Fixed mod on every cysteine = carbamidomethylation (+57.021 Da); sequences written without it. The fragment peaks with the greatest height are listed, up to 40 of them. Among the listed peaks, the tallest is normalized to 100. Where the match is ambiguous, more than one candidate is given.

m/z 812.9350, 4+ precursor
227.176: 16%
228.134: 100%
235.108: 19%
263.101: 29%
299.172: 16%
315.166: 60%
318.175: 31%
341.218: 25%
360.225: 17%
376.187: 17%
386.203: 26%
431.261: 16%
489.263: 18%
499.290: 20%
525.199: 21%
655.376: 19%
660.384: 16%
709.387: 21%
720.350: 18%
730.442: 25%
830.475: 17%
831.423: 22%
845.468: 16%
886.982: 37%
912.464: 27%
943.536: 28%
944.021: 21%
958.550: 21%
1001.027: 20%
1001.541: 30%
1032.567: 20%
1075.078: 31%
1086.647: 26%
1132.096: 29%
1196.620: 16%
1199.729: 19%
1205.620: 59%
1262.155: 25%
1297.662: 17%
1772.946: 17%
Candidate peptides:
1. NILSNLAIFDFDLTEDDILKLDKIENVK 99%
Mods: none
Chemical formula: C147H238N34O48
Theoretical neutral mass: 3247.7228 Da
Precursor error: -3.7 ppm
Matched intensity: 74%
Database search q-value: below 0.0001
Protein: Aldo/keto reductase (IGS65_003940, A0AAX1K4Q6)
Position in protein: 243-270
Order not fixed by the main ion series: N1-I2, S4-L6, D10-F11, T14-I18, K23-I24, N26-K28
Ion assignments:
360.225,y3
489.263,y4
730.442,y6
845.468,y7
958.550,y8
1086.647,y9
1199.729,y10
1772.946,y15
886.982,y15^2
943.536,y16^2
1001.027,y17^2
1132.096,y19^2
1205.620,y20^2
1262.155,y21^2
1297.662,y22^2
228.134,b2
341.218,b3
655.376,b6
1196.620,y20-H2O^2
709.387,b7-NH3
227.176,int IL
235.108,int FD-CO
263.101,int FD
299.172,int NLA
315.166,int LSN
376.187,int IFD
386.203,int SNLA
525.199,int FDFD

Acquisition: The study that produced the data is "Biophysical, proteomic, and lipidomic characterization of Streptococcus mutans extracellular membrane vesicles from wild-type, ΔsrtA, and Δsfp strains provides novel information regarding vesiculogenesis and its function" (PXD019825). Species sampled: Streptococcus mutans serotype C. Sample conditions: material: cytoplasmic membrane; medium: Terleckyj defined medium; genotype: srtA deletion. enzyme=trypsin. Instrument = Q Exactive HF.